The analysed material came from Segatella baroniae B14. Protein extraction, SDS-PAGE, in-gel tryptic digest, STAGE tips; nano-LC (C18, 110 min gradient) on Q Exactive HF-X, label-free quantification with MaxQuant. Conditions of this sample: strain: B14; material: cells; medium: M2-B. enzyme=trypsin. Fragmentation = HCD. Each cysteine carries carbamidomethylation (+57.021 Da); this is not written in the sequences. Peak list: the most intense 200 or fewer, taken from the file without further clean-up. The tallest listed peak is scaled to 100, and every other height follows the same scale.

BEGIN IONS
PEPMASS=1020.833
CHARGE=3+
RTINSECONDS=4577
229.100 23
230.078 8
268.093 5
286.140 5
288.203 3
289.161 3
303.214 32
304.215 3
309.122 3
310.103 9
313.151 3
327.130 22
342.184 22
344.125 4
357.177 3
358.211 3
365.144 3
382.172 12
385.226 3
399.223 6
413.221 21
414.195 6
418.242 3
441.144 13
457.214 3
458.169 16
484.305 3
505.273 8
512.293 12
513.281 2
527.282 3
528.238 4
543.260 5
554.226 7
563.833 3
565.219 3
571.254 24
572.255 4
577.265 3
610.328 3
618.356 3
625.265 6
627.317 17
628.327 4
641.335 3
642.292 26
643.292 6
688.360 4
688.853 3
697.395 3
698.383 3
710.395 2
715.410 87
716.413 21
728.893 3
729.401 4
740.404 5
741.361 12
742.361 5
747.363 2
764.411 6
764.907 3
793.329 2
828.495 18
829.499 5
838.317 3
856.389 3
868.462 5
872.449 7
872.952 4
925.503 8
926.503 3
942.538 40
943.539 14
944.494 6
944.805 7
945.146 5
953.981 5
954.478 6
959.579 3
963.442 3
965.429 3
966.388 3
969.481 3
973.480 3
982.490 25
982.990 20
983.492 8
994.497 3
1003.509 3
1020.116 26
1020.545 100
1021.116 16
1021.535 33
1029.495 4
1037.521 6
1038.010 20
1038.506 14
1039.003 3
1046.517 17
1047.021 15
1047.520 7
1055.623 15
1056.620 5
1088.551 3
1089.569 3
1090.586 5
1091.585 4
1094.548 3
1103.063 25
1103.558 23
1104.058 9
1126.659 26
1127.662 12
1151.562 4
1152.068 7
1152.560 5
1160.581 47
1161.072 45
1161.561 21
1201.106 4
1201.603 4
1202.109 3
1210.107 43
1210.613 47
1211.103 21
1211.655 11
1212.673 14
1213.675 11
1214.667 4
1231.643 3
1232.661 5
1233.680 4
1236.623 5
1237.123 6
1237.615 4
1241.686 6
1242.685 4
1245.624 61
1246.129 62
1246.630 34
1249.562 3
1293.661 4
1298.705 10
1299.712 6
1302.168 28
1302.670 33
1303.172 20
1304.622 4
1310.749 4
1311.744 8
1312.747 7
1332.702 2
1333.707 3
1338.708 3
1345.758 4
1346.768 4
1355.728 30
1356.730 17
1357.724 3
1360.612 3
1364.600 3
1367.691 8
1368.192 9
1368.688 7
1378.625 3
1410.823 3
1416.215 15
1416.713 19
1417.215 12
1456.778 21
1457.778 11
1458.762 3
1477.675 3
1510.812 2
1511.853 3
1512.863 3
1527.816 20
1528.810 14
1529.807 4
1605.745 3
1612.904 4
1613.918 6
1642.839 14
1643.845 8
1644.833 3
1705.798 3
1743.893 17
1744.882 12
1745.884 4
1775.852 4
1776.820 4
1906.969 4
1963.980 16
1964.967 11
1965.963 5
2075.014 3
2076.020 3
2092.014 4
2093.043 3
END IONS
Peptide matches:
  NDPMLAVDIQGYTDATGGDAINLPLSDKR | 99%
Chemical formula: C130H210N36O47S
Calculated mass: 3059.4870 Da
Bonds covered: 26 of 28
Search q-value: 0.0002
Source protein: Immunogenic 23 kDa lipoprotein PG3 (PBR_1942, D8DWB4)
Order taken from the database: N1-D2, K28-R29
Assigned peaks: 229.100: internal-PM, 230.078: b2, 286.140: internal-AVD, 303.214: y2, 304.215: y2 13C, 309.122: b3-H2O, 310.103: b3-NH3, 327.130: b3, 342.184: internal-PML, 344.125: internal-DPM, 357.177: internal-DIQ, 358.211: y6^2, 399.223: internal-LAVD, 413.221: internal-PMLA, 418.242: y3, 441.144: b4-NH3, 457.214: internal-DPML, 458.169: b4, 505.273: y4, 512.293: internal-PMLAV, 543.260: a5, 554.226: b5-NH3, 563.833: y10^2, 571.254: b5, 572.255: b5 13C, 618.356: y5, 625.265: b6-NH3, 627.317: internal-PMLAVD, 642.292: b6, 643.292: b6 13C, 697.395: y6-H2O, 698.383: y6-NH3, 715.410: y6, 716.413: y6 13C, 728.893: y14^2, 729.401: y14^2 13C, 741.361: b7, 742.361: b7 13C, 764.411: y15^2, 764.907: y15^2 13C, 828.495: y7, 829.499: y7 13C, 856.389: b8, 872.449: y17^2, 872.952: y17^2 13C, 925.503: y8-NH3, 926.503: y8-NH3 13C, 942.538: y8, 943.539: y8 13C, 953.981: y18^2, 954.478: y18^2 13C, 969.481: b9, 973.480: y19-H2O^2, 982.490: y19^2, 982.990: y19^2 13C, 983.492: y19^2 13C2, 1037.521: y20-H2O^2, 1038.010: y20-NH3^2, 1038.506: y20-NH3^2 13C, 1039.003: y20-NH3^2 13C2, 1046.517: y20^2, 1047.021: y20^2 13C, 1047.520: y20^2 13C2, 1055.623: y9, 1056.620: y9 13C, 1094.548: y21-NH3^2, 1103.063: y21^2, 1103.558: y21^2 13C, 1104.058: y21^2 13C2, 1126.659: y10, 1127.662: y10 13C, 1151.562: y22-H2O^2, 1152.068: y22-NH3^2, 1152.560: y22-NH3^2 13C, 1160.581: y22^2, 1201.106: y23-H2O^2, 1201.603: y23-H2O^2 13C, 1202.109: y23-H2O^2 13C2, 1210.107: y23^2, 1210.613: y23^2 13C, 1236.623: y24-H2O^2, 1237.123: y24-H2O^2 13C, 1237.615: y24-H2O^2 13C2, 1241.686: y11, 1242.685: y11 13C, 1245.624: y24^2, 1246.129: y24^2 13C, 1246.630: y24^2 13C2, 1293.661: y25-NH3^2, 1298.705: y12, 1299.712: y12 13C, 1302.168: y25^2, 1302.670: y25^2 13C, 1303.172: y25^2 13C2, 1338.708: y13-NH3, 1355.728: y13, 1356.730: y13 13C, 1357.724: y13 13C2, 1367.691: y26^2, 1368.192: y26^2 13C, 1368.688: y26^2 13C2, 1416.215: y27^2, 1416.713: y27^2 13C, 1417.215: y27^2 13C2, 1456.778: y14, 1457.778: y14 13C, 1527.816: y15, 1528.810: y15 13C, 1529.807: y15 13C2, 1642.839: y16, 1643.845: y16 13C, 1743.893: y17, 1744.882: y17 13C, 1745.884: y17 13C2, 1906.969: y18, 1963.980: y19, 1964.967: y19 13C, 1965.963: y19 13C2, 2075.014: y20-NH3, 2076.020: y20-NH3 13C